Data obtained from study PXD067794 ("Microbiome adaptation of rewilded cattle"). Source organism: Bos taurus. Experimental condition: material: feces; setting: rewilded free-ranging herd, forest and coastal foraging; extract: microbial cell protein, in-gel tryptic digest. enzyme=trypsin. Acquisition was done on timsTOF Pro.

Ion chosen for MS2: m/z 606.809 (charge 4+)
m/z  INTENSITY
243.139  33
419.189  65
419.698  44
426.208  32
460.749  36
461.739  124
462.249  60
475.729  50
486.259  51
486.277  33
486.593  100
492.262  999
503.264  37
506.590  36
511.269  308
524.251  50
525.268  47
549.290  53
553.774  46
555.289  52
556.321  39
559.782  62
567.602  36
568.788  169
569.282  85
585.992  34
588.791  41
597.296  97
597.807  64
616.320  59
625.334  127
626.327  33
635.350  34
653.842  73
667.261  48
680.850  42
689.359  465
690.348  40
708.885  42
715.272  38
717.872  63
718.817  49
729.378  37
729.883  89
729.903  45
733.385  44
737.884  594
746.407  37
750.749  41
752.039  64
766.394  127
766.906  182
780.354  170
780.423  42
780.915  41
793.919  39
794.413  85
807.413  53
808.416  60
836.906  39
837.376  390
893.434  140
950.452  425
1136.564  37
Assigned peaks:
  492.262 y4
  807.413 y7 +SDL
  460.749 y8^2 +L
  525.268 y9^2 +E
  1136.564 y10 +S
  568.788 y10^2
  625.334 y11^2 +L
  689.359 y13^2 +GA
  737.884 y14^2 +P
  794.413 y15^2 +L
  837.376 b7
  419.189 b7^2
  950.452 b8 +L
  475.729 b8^2
  524.251 b9^2 +P
  559.782 y10-18^2
  616.320 y11-18^2
  680.850 y13-17^2
  729.378 y14-17^2
Interpretation: (+57.02)-AVEHLDDLPGALSELSDLHAHK
Estimated probability: 0.20
Not ruled out: AVEH(+57.02)LDDLPGALSELSDLHAHK, probability 0.10; something else, probability 0.70
The doubt is over which residue is modified.
Precursor neutral mass: 2423.207 Da